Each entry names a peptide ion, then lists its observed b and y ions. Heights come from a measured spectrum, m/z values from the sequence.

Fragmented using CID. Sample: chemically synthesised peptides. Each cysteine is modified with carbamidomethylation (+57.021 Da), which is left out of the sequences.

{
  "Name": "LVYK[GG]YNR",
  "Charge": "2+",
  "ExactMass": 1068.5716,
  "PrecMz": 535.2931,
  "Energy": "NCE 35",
  "peakList": [[956.495, 0.01, "y(6)"], [895.467, 0.02, "b(6)"], [857.426, 0.48, "y(5)"], [781.424, 0.04, "b(5)"], [694.363, 0.13, "y(4)"], [618.361, 0.08, "b(4)"], [478.751, 0.12, "y(6)++"], [452.225, 0.17, "y(3)"], [429.217, 1.00, "y(5)++"], [376.223, 0.02, "b(3)"], [289.162, 0.05, "y(2)"], [213.160, 0.10, "b(2)"], [175.119, 0.01, "y(1)"]]
}

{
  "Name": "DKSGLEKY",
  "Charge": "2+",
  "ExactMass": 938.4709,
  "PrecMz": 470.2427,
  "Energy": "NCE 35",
  "peakList": [[758.404, 0.41, "b(7)"], [696.356, 1.00, "y(6)"], [630.309, 0.29, "b(6)"], [609.324, 0.24, "y(5)"], [552.303, 0.04, "y(4)"], [501.267, 0.08, "b(5)"], [439.219, 0.11, "y(3)"], [412.729, 0.69, "y(7)++"], [388.183, 0.19, "b(4)"], [379.706, 0.12, "b(7)++"], [331.161, 0.08, "b(3)"], [310.176, 0.19, "y(2)"], [251.137, 0.01, "b(5)++"], [244.129, 0.19, "b(2)"], [182.081, 0.31, "y(1)"]]
}

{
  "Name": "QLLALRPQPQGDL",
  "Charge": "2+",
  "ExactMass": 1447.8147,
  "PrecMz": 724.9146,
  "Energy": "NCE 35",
  "peakList": [[1207.679, 0.16, "y(11)"], [1094.595, 0.21, "y(10)"], [1023.558, 0.18, "y(9)"], [1017.620, 0.02, "b(9)"], [920.568, 0.77, "b(8)"], [910.474, 0.46, "y(8)"], [792.509, 0.04, "b(7)"], [754.373, 0.64, "y(7)"], [695.456, 0.56, "b(6)"], [660.885, 0.05, "y(12)++"], [659.367, 1.00, "b(12)++"], [657.320, 0.04, "y(6)"], [604.343, 0.06, "y(11)++"], [601.854, 0.10, "b(11)++"], [573.343, 0.16, "b(10)++"], [547.801, 0.16, "y(10)++"], [539.355, 0.14, "b(5)"], [529.262, 0.93, "y(5)"], [512.283, 0.08, "y(9)++"], [509.314, 0.02, "b(9)++"], [455.741, 0.05, "y(8)++"], [426.271, 0.09, "b(4)"], [396.758, 0.03, "b(7)++"], [355.234, 0.10, "b(3)"], [304.150, 0.02, "y(3)"], [247.129, 0.02, "y(2)"], [242.150, 0.06, "b(2)"]]
}

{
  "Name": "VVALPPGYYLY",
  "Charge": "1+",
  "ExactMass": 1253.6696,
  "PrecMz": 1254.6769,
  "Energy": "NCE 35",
  "peakList": [[1073.603, 0.14, "b(10)"], [1056.540, 0.02, "y(9)"], [985.503, 0.11, "y(8)"], [960.519, 0.09, "b(9)"], [872.419, 1.00, "y(7)"], [797.456, 0.05, "b(8)"], [775.366, 0.02, "y(6)"]]
}

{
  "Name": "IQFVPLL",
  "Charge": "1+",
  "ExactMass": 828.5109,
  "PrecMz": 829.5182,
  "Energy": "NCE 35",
  "peakList": [[716.434, 0.02, "y(6)"], [698.424, 0.49, "b(6)"], [588.376, 0.08, "y(5)"], [585.340, 0.12, "b(5)"], [488.287, 1.00, "b(4)"], [441.307, 0.06, "y(4)"], [389.218, 0.53, "b(3)"], [342.239, 0.44, "y(3)"], [242.150, 0.09, "b(2)"]]
}

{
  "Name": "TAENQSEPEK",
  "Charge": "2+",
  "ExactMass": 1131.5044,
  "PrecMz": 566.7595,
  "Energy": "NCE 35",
  "peakList": [[1031.464, 0.04, "y(9)"], [986.406, 0.07, "b(9)"], [960.427, 0.55, "y(8)"], [857.364, 0.02, "b(8)"], [831.384, 0.26, "y(7)"], [760.311, 0.17, "b(7)"], [717.341, 0.23, "y(6)"], [631.268, 0.06, "b(6)"], [589.283, 0.24, "y(5)"], [544.236, 0.16, "b(5)"], [516.236, 0.06, "y(9)++"], [502.251, 0.21, "y(4)"], [480.717, 0.23, "y(8)++"], [416.178, 0.07, "b(4)"], [373.208, 1.00, "y(3)"], [359.174, 0.07, "y(6)++"], [302.135, 0.03, "b(3)"], [276.155, 0.05, "y(2)"], [173.092, 0.11, "b(2)"]]
}

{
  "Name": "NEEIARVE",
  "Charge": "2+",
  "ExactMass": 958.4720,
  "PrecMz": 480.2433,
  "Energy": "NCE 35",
  "peakList": [[812.426, 0.26, "b(7)"], [716.394, 1.00, "y(6)"], [713.358, 0.32, "b(6)"], [587.351, 0.67, "y(5)"], [557.257, 0.12, "b(5)"], [486.219, 0.09, "b(4)"], [474.267, 0.82, "y(4)"], [423.222, 0.40, "y(7)++"], [406.717, 0.40, "b(7)++"], [403.230, 0.30, "y(3)"], [373.135, 0.60, "b(3)"], [358.701, 0.05, "y(6)++"], [357.182, 0.12, "b(6)++"], [247.129, 0.19, "y(2)"], [244.093, 0.68, "b(2)"], [148.060, 0.11, "y(1)"]]
}

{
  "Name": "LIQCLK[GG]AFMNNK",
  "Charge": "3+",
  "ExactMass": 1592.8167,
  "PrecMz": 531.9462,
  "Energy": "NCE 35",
  "peakList": [[966.483, 0.01, "y(7)"], [941.524, 0.02, "b(7)"], [870.487, 0.02, "b(6)"], [740.874, 0.17, "y(11)++"], [724.345, 0.52, "y(6)"], [684.332, 1.00, "y(10)++"], [667.341, 0.06, "b(10)++"], [653.308, 0.36, "y(5)"], [628.349, 0.25, "b(5)"], [620.302, 0.32, "y(9)++"], [610.320, 0.04, "b(9)++"], [544.800, 0.04, "b(8)++"], [540.287, 0.06, "y(8)++"], [515.265, 0.14, "b(4)"], [506.239, 0.37, "y(4)"], [483.745, 0.26, "y(7)++"], [471.265, 0.08, "b(7)++"], [435.747, 0.13, "b(6)++"], [375.199, 0.10, "y(3)"], [362.676, 0.03, "y(6)++"], [355.234, 0.06, "b(3)"], [327.157, 0.07, "y(5)++"], [261.156, 0.03, "y(2)"], [227.175, 0.20, "b(2)"]]
}